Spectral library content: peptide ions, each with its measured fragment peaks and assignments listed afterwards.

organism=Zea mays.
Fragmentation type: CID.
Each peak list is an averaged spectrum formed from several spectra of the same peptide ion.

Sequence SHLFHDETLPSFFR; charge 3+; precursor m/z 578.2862
225.09	5	b2
327.17	6	y5^2
338.17	3	b3
369.16	6	b6^2
433.69	10	b7^2
461.21	3	?
469.25	5	y3
475.20	13	b8-H2O^2
484.21	13	b8^2
485.24	7	b4
486.19	3	?
527.25	3	?
556.28	19	y4
596.26	3	?
613.23	3	?
622.30	6	b5
653.33	100	y5
725.31	4	?
737.33	7	b6
755.37	3	?
755.86	4	?
766.42	10	y6
820.39	24	?
866.37	7	b7
867.46	8	y7
949.40	9	b8-H2O
967.42	11	b8
997.50	5	?
1062.49	4	b9-H2O
Estimated probability: 99%

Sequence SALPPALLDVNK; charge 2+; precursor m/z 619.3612
215.10	4	internal-DV
220.15	3	?
270.11	3	?
322.18	7	?
369.21	4	b4
373.13	4	?
390.18	3	?
405.20	4	?
435.25	13	y8^2
472.22	4	?
475.26	4	?
483.78	100	y9^2
489.23	5	?
493.24	3	?
510.29	4	internal-PALLD
510.77	4	?
511.24	4	?
512.26	3	?
516.73	3	?
546.30	7	?
553.25	7	?
563.50	4	?
564.28	38	?
573.31	6	?
587.35	5	?
588.32	8	?
588.34	7	y5
600.26	3	?
601.28	6	?
602.29	4	?
603.29	7	?
607.34	18	internal-PPALLD
609.34	3	internal-PALLDV
611.26	3	?
611.77	4	?
686.38	11	?
701.41	16	y6
706.34	3	?
706.41	8	?
719.32	6	?
724.36	4	?
729.31	19	?
772.45	9	y7
801.42	7	?
816.38	5	?
817.38	9	?
820.43	6	?
822.43	4	?
830.35	13	?
838.46	4	?
845.45	3	?
869.49	44	y8
871.49	4	?
902.46	13	?
966.45	4	?
966.55	53	y9
973.49	5	?
1008.50	7	?
1030.52	19	?
1051.48	3	?
1052.48	11	?
1053.50	3	?
1054.48	4	?
1123.52	3	?
Estimated probability: 99%

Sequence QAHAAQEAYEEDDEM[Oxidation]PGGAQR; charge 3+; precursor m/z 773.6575
488.25	9	y5
550.23	13	b10^2
585.30	100	y6
607.28	8	b6
730.28	7	?
732.33	20	y7
736.33	9	b7
752.65	11	?
767.64	11	prec-H2O^3
768.31	13	?
794.30	18	b14^2
807.36	24	b8
858.82	9	b15-H2O^2
859.31	11	b15-NH3^2
861.37	9	y8
867.82	30	b15^2
970.42	14	b9
976.40	12	y9
1091.42	12	y10
1220.47	7	y11
Estimated probability: 98%

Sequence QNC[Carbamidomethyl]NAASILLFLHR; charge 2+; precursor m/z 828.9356
276.13	5	?
312.18	8	y2
329.21	6	?
357.21	9	?
363.16	11	?
381.18	11	?
386.11	5	b3-NH3
409.13	9	?
409.18	7	?
425.26	25	y3
455.12	5	?
470.29	15	?
494.27	10	?
500.15	12	b4-NH3
526.16	5	?
538.33	8	?
558.22	6	?
571.18	49	b5-NH3
572.32	20	y4
625.19	6	?
638.36	6	?
638.87	17	?
642.22	22	b6-NH3
651.43	8	?
681.88	10	?
682.38	15	?
685.40	26	y5
686.38	19	?
711.24	9	?
729.25	6	b7-NH3
766.44	13	?
767.45	13	?
781.40	8	?
798.49	30	y6
801.40	9	?
802.41	6	?
810.94	36	?
811.43	55	?
811.92	33	?
812.40	19	?
819.94	37	?
820.41	100	prec-NH3^2
822.94	12	?
824.32	9	?
842.34	8	b8-NH3
865.51	14	?
866.51	14	?
872.44	12	?
910.44	15	?
911.57	13	y7
955.42	6	b9-NH3
957.42	5	?
964.59	10	?
965.58	13	?
998.60	23	y8
1019.50	8	?
1057.50	15	?
1064.65	7	?
1069.63	16	y9
1120.55	15	?
1140.69	6	y10
1170.59	10	?
1275.72	13	?
1283.67	7	?
Estimated probability: 99%